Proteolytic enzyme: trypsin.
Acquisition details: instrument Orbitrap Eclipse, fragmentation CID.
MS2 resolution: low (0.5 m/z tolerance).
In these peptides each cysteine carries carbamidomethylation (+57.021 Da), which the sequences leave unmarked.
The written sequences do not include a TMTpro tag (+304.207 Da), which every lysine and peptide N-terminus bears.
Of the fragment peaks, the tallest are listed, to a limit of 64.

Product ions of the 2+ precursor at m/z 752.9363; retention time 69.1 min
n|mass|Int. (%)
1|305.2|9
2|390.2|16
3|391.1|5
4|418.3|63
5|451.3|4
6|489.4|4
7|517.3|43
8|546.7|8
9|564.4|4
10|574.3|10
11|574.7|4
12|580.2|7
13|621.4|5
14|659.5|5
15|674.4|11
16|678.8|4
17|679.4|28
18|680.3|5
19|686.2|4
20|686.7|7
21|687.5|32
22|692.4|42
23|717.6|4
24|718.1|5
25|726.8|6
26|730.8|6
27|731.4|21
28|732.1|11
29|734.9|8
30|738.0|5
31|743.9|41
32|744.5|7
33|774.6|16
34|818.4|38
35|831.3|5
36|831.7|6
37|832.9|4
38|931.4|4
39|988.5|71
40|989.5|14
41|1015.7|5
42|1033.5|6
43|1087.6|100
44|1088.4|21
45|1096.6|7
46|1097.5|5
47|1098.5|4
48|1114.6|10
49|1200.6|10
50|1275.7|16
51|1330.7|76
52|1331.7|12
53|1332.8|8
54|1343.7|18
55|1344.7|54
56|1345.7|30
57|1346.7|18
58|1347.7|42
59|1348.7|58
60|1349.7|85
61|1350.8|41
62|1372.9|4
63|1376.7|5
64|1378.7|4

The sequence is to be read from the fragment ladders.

At charge 2+, a precursor m/z of 752.9363 gives a neutral mass of 1503.858 Da.

y ladder as read from the C-terminus, with water plus a proton (19.018) as the base:
y? 391.1: +372.1 = a mass that would fit W + W
y? 674.4: +283.3 = a gap, perhaps P + W
y? 731.4: +57.0 = G
y? 818.4: +87.0 = S
y? 931.4: +113.0 = L/I
y? 988.5: +57.1 = G
y? 1087.6: +99.1 = V
What is left from the last y ion to MH+: 417.3 = L/I with the terminal +304.21

Beginning at a proton (1.007), read the b ions from the N-terminus:
b1 418.3: +417.3 = L/I with the terminal +304.21
b2 517.3: +99.0 = V
b3 574.3: +57.0 = G
b4 687.5: +113.2 = L/I
b5 774.6: +87.1 = S
b? 1015.7: +241.1 = a gap, perhaps L/I + Q
b? 1114.6: +98.9 = V
b? 1330.7: +216.1 = a gap, perhaps D + T, or E + S
Difference between MH+ less water and the last b ion: 156.2 = R

From b 1015.7, y 674.4 and the neutral mass: 184.2 = a gap, perhaps A + L/I, or P + S

Sequence with mass gaps: LVGLSG[184.2]V[216.1]R. L = Leu or Ile.

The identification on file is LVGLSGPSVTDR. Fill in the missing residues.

The gap of 184.2 is PS, calculated 184.085.
The gap of 216.1 is TD, calculated 216.075.
Peptide mass: 1503.858 Da (calculated).

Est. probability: 0.99
Fragment assignments: y3 at 391.1, y6 at 674.4, y7 at 731.4, y8 at 818.4, y9 at 931.4, y10 at 988.5, y11 at 1087.6, b1 at 418.3, b2 at 517.3, b3 at 574.3, b4 at 687.5, b5 at 774.6, b8 at 1015.7, b9 at 1114.6, b11 at 1330.7, b9-H2O at 1096.6, a1 at 390.2, a2 at 489.4, a4 at 659.5, p-H2O 2+ at 743.9, y10 iso1 at 989.5, y11 iso1 at 1088.4, b9-H2O iso1 at 1097.5, b11 iso1 at 1331.7